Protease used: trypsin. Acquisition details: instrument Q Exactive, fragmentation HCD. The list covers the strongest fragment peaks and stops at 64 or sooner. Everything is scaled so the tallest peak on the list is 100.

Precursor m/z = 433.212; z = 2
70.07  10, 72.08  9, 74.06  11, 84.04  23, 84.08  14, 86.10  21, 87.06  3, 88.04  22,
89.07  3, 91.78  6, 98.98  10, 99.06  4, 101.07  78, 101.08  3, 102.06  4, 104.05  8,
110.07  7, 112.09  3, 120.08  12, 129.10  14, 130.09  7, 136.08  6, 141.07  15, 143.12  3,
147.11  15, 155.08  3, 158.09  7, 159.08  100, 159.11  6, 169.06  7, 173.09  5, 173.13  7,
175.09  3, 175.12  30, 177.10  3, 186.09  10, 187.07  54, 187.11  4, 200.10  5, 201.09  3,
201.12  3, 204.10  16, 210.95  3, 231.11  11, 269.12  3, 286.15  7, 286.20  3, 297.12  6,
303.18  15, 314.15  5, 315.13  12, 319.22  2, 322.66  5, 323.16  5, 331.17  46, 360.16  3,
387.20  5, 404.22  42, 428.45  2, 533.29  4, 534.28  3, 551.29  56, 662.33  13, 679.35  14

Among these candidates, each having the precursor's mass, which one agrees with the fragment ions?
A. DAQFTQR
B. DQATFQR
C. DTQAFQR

A.

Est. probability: 99%
Assignments: 159.08 -> a2, 101.07 -> imm(Q), 551.29 -> y4, 187.07 -> b2, 331.17 -> y5-H2O++, 404.22 -> y3, 175.12 -> y1, 84.04 -> imm(Q-NH3), 88.04 -> a1, 303.18 -> y2, 679.35 -> y5, 662.33 -> y5-NH3, 315.13 -> b3, 120.08 -> imm(F), 74.06 -> imm(T), 169.06 -> b2-H2O, 158.09 -> y1-NH3, 286.15 -> y2-NH3, 297.12 -> b3-H2O, 200.10 -> int. AQ, 387.20 -> y3-NH3, 112.09 -> imm(R-NH3)